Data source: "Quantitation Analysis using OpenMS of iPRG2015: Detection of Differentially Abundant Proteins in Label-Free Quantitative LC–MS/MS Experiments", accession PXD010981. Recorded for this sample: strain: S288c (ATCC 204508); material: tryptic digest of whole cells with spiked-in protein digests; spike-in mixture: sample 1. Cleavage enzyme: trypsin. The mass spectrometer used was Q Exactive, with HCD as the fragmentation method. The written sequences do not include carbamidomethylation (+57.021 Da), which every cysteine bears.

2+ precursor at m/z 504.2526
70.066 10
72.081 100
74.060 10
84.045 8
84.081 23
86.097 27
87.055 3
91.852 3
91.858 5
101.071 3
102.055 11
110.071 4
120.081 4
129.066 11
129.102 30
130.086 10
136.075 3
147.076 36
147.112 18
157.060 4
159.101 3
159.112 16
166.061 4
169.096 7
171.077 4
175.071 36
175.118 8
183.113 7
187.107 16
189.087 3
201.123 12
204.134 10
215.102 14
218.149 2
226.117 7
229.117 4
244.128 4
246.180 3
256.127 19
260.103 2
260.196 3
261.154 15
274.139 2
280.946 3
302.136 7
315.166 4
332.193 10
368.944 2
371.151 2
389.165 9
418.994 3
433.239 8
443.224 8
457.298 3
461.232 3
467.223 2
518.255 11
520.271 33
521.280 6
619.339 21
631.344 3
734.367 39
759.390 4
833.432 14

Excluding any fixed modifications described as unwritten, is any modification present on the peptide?
No, there is none to report.

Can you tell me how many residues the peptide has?
It has 10 residues.

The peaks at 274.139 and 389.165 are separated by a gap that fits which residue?
gap=115.026; residue=aspartate (D); residue mass=115.027

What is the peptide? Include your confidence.
- SSVDVSTANK, probability 0.99

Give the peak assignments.
72.081 imm V; 74.060 imm T; 84.081 imm K-NH3; 87.055 imm N; 129.102 y1-H2O; 130.086 y1-NH3; 147.076 a2; 147.112 y1; 157.060 b2-H2O; 159.112 int. SV-CO; 169.096 int. SV-H2O; 171.077 int. ST-H2O; 175.071 b2; 187.107 int. SV; 189.087 int. ST; 215.102 int. VD; 244.128 y2-NH3; 256.127 b3-H2O; 261.154 y2; 274.139 b3; 302.136 int. SVD; 315.166 y3-NH3; 332.193 y3; 371.151 b4-H2O; 389.165 b4; 433.239 y4; 520.271 y5; 619.339 y6; 734.367 y7; 833.432 y8

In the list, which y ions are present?
y1, y2, y3, y4, y5, y6, y7 and y8.

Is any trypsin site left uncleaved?
None were missed.